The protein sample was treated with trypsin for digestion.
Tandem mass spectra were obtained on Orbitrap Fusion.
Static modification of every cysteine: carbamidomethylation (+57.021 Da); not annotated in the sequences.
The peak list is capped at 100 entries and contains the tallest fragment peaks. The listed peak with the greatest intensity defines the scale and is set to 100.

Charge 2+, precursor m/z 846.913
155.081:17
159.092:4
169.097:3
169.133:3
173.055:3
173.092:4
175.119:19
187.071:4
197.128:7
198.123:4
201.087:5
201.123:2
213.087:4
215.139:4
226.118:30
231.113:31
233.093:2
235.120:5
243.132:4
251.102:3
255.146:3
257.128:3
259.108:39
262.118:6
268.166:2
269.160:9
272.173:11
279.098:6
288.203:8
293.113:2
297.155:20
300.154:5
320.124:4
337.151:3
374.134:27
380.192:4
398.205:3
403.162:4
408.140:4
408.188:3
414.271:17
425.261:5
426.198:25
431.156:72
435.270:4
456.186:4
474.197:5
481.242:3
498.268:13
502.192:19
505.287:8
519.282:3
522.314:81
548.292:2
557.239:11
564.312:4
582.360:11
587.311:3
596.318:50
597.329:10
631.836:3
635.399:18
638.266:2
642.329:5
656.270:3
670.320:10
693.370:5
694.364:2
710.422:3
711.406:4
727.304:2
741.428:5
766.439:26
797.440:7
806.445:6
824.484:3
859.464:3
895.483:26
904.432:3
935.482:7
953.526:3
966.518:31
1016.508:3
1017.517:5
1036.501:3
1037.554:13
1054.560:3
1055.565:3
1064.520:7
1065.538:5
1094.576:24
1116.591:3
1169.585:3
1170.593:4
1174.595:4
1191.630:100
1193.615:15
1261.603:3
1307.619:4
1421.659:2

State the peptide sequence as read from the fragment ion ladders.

A precursor at m/z 846.913 with charge 2+ means a neutral mass of 1691.811 Da.

Reading the y ions from the C-terminus, with water plus a proton (19.018) as the start:
y1 175.119: +156.101 = R
y2 288.203: +113.084 = L/I
y3 425.261: +137.058 = H
y4 522.314: +97.053 = P
y5 635.399: +113.085 = L/I
y6 766.439: +131.040 = M
y7 895.483: +129.044 = E
y8 966.518: +71.035 = A
y9 1037.554: +71.036 = A
y10 1094.576: +57.022 = G
y11 1191.630: +97.054 = P
Difference between MH+ and the last y ion: 501.19 = residues not identified by this step

b ladder from the N-terminus, baseline proton = 1.007:
b2 259.108: +258.101 = maybe E + E
b3 374.134: +115.026 = D
b4 431.156: +57.022 = G
b5 502.192: +71.036 = A
b7 656.270: +154.078 = a gap that may be G + P (this step gives no order)
b8 727.304: +71.034 = A

What the steps support is [258.101 Da]DGAPGAAEMLPHLR; they leave the rest open. Read L as L or I.

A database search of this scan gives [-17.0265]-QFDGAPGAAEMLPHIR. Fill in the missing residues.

Gap 258.101 -> [-17.0265]-QF (258.100)
Its calculated mass is 1691.809 Da, and the precursor gives 1691.811.

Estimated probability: 0.99
Matched peaks:
- y11, 1191.630
- y4, 522.314
- b4, 431.156
- y11²⁺, 596.318
- b2, 259.108
- y8, 966.518
- a2, 231.113
- int(GAP), 226.118
- b3, 374.134
- y6, 766.439
- y7, 895.483
- int(PGAAE), 426.198
- y10, 1094.576
- int(APGA), 297.155
- y1, 175.119
- b5, 502.192
- y5, 635.399
- int(PG), 155.081
- y9, 1037.554
- int(PGAAEM), 557.239
- y2, 288.203
- y4-NH3, 505.287
- int(AE), 201.087
- int(PH), 235.120
- y3, 425.261
- a5, 474.197
- int(FDG), 320.124
- y11-NH3, 1174.595
- a4, 403.162
- int(AE-CO), 173.092
- y11-H2O²⁺, 587.311
- y9²⁺, 519.282
- int(AP), 169.097
- int(DG), 173.055
- b7, 656.270
- y12²⁺, 631.836
- b8, 727.304